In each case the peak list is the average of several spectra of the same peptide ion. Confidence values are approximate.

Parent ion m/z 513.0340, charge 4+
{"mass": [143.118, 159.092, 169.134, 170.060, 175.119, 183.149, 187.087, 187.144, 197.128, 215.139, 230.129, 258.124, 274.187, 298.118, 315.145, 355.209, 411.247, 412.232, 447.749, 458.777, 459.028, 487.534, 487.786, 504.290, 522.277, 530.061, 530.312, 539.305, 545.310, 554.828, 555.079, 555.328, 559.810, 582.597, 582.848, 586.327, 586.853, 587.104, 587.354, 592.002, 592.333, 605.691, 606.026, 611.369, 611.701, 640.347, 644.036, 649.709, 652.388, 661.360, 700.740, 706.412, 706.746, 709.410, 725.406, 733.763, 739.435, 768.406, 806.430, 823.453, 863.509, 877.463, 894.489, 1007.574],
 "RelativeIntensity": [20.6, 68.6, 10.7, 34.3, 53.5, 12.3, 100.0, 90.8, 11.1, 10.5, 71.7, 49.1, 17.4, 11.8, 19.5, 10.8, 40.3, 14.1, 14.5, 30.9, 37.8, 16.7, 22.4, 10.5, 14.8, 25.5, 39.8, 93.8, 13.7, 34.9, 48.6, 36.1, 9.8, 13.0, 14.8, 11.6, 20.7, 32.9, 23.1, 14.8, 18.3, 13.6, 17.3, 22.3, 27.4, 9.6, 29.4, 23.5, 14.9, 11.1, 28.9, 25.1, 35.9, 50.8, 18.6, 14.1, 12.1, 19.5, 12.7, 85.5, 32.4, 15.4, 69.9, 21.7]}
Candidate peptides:
- AWQTLKWQIANGIQHVR (confidence 0.99)
Elemental formula: C94H145N29O23
Calculated monoisotopic mass: 2048.1068 Da
Cleavages seen: 12 of 16
Stretches of unproven order: A1-W2, Q3-L5, W7-Q8
Ion assignments: 175.119 [y1 +R] | 274.187 [y2 +V] | 411.247 [y3 +H] | 539.305 [y4 +Q] | 652.388 [y5 +I] | 709.410 [y6 +G] | 355.209 [y6 2+] | 823.453 [y7 +N] | 412.232 [y7 2+] | 894.489 [y8 +A] | 447.749 [y8 2+] | 1007.574 [y9 +I] | 504.290 [y9 2+] | 661.360 [y11 2+ +WQ] | 725.406 [y12 2+ +K] | 258.124 [b2 +AW] | 522.277 [y4-NH3] | 806.430 [y7-NH3] | 877.463 [y8-NH3] | 559.810 [y10-NH3 2+] | 230.129 [a2] | 187.144 [TL-CO internal] | 197.128 [TL-H2O internal] | 215.139 [TL internal] | 315.145 [WQ internal] | 159.092 [W immonium]

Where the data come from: Sample species: Escherichia coli. Fragmentation | HCD.